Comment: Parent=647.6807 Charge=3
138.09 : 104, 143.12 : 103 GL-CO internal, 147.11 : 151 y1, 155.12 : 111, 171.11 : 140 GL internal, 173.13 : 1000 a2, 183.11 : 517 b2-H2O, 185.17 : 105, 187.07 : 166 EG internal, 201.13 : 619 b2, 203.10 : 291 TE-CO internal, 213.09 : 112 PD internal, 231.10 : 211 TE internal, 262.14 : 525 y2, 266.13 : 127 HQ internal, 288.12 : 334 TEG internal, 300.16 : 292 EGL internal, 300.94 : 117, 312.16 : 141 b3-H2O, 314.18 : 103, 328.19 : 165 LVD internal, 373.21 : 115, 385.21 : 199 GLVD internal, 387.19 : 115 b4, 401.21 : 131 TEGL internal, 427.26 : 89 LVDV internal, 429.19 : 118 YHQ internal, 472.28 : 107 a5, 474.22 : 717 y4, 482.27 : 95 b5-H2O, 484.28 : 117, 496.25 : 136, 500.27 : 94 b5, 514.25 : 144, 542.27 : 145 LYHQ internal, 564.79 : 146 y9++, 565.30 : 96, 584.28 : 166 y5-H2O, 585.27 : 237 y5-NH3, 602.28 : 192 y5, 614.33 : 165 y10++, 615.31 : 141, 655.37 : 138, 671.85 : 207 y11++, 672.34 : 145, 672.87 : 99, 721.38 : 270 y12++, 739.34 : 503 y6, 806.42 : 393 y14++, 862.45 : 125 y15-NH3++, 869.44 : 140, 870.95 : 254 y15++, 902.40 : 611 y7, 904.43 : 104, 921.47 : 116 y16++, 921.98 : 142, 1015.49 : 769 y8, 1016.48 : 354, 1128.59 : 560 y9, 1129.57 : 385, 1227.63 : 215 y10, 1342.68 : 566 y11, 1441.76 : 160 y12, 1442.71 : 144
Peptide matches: {"VTEGLVDVILYHQPDDK": "99%"}
Mass error: +16.0 ppm
Matched intensity: 81%
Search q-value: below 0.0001
Order not shown by the fragments: P14-D15

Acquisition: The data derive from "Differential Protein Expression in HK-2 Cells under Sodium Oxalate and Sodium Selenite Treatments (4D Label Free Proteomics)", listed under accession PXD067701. Source organism: Homo sapiens. Sample details: strain: HK-2; material: cells; treatment: sodium oxalate. Digested with trypsin. Instrument = Q Exactive; fragmentation = HCD.